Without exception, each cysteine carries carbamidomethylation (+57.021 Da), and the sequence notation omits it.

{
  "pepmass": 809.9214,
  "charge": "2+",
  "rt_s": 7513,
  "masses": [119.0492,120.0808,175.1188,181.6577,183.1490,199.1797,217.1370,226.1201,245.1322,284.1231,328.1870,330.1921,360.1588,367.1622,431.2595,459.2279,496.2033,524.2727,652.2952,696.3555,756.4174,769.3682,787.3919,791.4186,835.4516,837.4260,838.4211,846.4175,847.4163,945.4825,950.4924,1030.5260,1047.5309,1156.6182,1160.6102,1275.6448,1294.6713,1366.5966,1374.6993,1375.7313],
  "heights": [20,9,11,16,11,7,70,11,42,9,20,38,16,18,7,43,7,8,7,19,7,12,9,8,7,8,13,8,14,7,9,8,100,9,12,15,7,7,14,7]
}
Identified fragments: a2 (217.1370), b2 (245.1322), internal IVD (328.1870), y4 (431.2595), b4 (459.2279), y10^2 (524.2727), y8 (835.4516), y9 (950.4924), y10 (1047.5309), y11 (1160.6102), y12 (1275.6448), y13 (1374.6993)
Assignment: MIVDLPDTTTTAVNK - firm
PTMs: none
Monoisotopic mass: 1617.8284 Da
Precursor mass error: -0.1 ppm
Backbone bonds with an ion: 7 of 14
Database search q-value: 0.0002
Protein match: OXPP cycle protein OpcA (opcA, O06813)
Location: 1-15
Taxon: Mycobacterium tuberculosis
Measured neutral mass: 1617.828 Da
Stretches of unproven order: M1-I2, A12-K15

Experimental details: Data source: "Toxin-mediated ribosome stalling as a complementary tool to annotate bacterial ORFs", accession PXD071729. Sample species: Mycobacterium tuberculosis H37Rv. Proteolysis: trypsin. The measurements were made on Orbitrap Eclipse.